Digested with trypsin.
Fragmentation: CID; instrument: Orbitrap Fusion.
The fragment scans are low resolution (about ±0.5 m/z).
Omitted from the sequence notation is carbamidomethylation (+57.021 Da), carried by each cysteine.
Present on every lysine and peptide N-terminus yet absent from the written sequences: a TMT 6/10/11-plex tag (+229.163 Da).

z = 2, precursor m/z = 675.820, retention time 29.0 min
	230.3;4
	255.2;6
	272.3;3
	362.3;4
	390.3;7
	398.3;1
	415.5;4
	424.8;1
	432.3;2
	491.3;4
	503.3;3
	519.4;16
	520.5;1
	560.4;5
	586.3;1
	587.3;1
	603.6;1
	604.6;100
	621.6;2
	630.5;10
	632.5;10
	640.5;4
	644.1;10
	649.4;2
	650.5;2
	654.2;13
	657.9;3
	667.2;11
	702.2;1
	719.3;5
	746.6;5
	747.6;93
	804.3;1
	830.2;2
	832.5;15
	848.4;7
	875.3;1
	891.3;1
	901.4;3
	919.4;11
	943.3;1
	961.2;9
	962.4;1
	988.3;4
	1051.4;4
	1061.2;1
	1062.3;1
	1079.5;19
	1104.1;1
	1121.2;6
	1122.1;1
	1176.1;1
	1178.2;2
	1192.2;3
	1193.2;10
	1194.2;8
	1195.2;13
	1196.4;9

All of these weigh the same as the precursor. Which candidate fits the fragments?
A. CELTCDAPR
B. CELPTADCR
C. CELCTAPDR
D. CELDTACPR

Candidate D. The b and y ion matches total 9 for A, 9 for B, 8 for C and 15 for D.

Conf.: 99%
Fragment ions: 255.2 [y2-NH3], 272.3 [y2], 362.3 [a1], 390.3 [b1], 432.3 [y3], 491.3 [a2], 503.3 [y4], 519.4 [b2], 520.5 [b2 M+1], 604.6 [y5 or a3], 632.5 [b3], 667.2 [precursor-H2O^2+], 719.3 [y6], 747.6 [b4], 832.5 [y7], 848.4 [b5], 901.4 [b6-H2O], 919.4 [b6], 1079.5 [b7]